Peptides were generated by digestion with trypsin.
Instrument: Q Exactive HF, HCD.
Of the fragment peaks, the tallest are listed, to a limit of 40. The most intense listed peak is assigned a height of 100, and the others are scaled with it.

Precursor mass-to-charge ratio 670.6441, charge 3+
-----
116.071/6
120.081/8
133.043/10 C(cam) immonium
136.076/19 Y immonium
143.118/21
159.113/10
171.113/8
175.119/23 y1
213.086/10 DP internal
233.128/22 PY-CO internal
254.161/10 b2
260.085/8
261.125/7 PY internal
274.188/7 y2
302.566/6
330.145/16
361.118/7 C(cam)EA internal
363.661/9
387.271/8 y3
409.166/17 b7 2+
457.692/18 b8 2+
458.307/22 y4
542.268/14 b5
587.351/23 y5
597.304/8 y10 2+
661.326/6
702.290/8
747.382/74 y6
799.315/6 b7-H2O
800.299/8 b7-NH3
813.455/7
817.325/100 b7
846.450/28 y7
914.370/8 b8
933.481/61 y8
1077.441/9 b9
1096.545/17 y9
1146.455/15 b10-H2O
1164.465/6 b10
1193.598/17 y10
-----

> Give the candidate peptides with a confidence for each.
RPSSNC(cam)DPYSVC(cam)EALVR
Confidence in the match: 99%

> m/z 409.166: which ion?
The ion b7 2+ accounts for m/z 409.166: the first 7 residues (RPSSNCD), charge 2+.

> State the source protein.
glutamine synthetase (GEV33_004802, A0A8J6LD44), residues 221 to 237; it is shared, with other genes numbering 1.